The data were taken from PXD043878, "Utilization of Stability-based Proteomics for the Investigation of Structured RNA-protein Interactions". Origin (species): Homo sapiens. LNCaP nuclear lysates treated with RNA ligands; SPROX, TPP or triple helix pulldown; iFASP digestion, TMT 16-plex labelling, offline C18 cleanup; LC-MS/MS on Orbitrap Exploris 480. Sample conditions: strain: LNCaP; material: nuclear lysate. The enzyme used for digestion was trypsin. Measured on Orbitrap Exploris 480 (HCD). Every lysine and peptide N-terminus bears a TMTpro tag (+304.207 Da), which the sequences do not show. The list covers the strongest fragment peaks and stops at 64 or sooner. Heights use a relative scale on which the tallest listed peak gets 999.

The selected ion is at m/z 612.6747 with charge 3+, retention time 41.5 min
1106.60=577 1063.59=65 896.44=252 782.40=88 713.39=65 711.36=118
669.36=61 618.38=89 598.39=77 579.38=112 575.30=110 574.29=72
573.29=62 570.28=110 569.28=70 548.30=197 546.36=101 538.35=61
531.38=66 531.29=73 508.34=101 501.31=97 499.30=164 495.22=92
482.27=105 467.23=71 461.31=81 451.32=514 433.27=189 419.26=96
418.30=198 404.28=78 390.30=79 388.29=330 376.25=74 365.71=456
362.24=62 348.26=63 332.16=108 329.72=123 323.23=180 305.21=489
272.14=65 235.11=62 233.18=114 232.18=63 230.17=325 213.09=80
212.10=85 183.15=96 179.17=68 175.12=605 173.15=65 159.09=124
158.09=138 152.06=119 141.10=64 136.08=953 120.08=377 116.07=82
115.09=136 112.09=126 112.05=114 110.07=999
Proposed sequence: GRPDPYAYIPLNR
How sure: 0.90
Chemical formula: C78[13C]7H131N21[15N]2O22 | Precursor error: +0.4 ppm | Bonds covered: 5 of 12 | Protein: RRP12-like protein (RRP12, Q5JTH9) | Residues: 1246-1258 | Taxon: Homo sapiens | Neutral mass: 1835.002 Da
Interpreted peaks:
1106.60=577 [y9+] 1063.59=65 [unknown] 896.44=252 [unknown] 782.40=88 [unknown] 713.39=65 [b4-NH3+] 711.36=118 [unknown]
669.36=61 [b9++] 618.38=89 [unknown] 598.39=77 [unknown] 579.38=112 [unknown] 575.30=110 [unknown] 574.29=72 [unknown]
573.29=62 [unknown] 570.28=110 [unknown] 569.28=70 [unknown] 548.30=197 [unknown] 546.36=101 [unknown] 538.35=61 [unknown]
531.38=66 [unknown] 531.29=73 [b7++] 508.34=101 [unknown] 501.31=97 [b2-NH3+] 499.30=164 [y4+] 495.22=92 [int PYAY]
482.27=105 [y4-NH3+] 467.23=71 [unknown] 461.31=81 [unknown] 451.32=514 [unknown] 433.27=189 [unknown] 419.26=96 [unknown]
418.30=198 [unknown] 404.28=78 [unknown] 390.30=79 [unknown] 388.29=330 [unknown] 376.25=74 [unknown] 365.71=456 [b4++]
362.24=62 [b1+] 348.26=63 [unknown] 332.16=108 [int PYA] 329.72=123 [unknown] 323.23=180 [unknown] 305.21=489 [intact tag]
272.14=65 [y2-NH3+] 235.11=62 [unknown] 233.18=114 [unknown] 232.18=63 [unknown] 230.17=325 [unknown] 213.09=80 [unknown]
212.10=85 [unknown] 183.15=96 [unknown] 179.17=68 [unknown] 175.12=605 [y1+] 173.15=65 [unknown] 159.09=124 [unknown]
158.09=138 [y1-NH3+] 152.06=119 [unknown] 141.10=64 [unknown] 136.08=953 [imm. Y] 120.08=377 [unknown] 116.07=82 [unknown]
115.09=136 [unknown] 112.09=126 [imm. R-NH3] 112.05=114 [unknown] 110.07=999 [unknown]